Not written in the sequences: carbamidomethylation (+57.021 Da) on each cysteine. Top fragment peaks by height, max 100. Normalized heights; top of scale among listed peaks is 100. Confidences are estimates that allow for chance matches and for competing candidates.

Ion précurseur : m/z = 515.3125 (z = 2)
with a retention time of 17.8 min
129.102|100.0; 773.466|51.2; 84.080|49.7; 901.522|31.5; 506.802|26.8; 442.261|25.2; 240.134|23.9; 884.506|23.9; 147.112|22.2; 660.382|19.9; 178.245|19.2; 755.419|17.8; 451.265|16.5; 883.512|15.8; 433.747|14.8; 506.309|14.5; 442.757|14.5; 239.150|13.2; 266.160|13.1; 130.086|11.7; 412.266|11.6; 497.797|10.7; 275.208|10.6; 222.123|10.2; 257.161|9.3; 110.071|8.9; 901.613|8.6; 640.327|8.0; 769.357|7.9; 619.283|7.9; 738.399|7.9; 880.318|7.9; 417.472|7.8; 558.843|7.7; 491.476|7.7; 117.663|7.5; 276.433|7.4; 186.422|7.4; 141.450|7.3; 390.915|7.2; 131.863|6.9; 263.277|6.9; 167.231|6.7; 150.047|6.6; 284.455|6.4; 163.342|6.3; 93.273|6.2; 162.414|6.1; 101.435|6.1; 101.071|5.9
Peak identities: imm(K-NH3) (84.080) | imm(Q) (101.071) | imm(H) (110.071) | y1-H2O (129.102) | y1-NH3 (130.086) | y1 (147.112) | b2-H2O (239.150) | b2-NH3 (240.134) | b2 (257.161) | int. HK (266.160) | y2 (275.208) | y3 (412.266) | b7-NH3^2 (433.747) | b7^2 (442.261) | y7-NH3^2 (442.757) | y7^2 (451.265) | parent-H2O^2 (506.309) | parent-NH3^2 (506.802) | y5 (660.382) | b6-NH3 (738.399) | b6 (755.419) | y6 (773.466) | b7 (883.512) | y7-NH3 (884.506) | y7 (901.522)
Proposed sequence: KQLTFHKK
Posterior probability: 0.99
Runners-up: -
Observed mass: 1028.610 Da

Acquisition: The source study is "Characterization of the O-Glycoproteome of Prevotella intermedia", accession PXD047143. Sample origin: Prevotella intermedia ATCC 25611 = DSM 20706. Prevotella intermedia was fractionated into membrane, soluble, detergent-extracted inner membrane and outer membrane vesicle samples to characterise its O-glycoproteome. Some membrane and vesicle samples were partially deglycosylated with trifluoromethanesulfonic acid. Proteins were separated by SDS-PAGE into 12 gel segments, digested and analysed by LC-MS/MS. The sample: strain: ATCC 25611. Proteins were proteolysed with trypsin. The mass spectrometer used for acquisition was Orbitrap Fusion Lumos.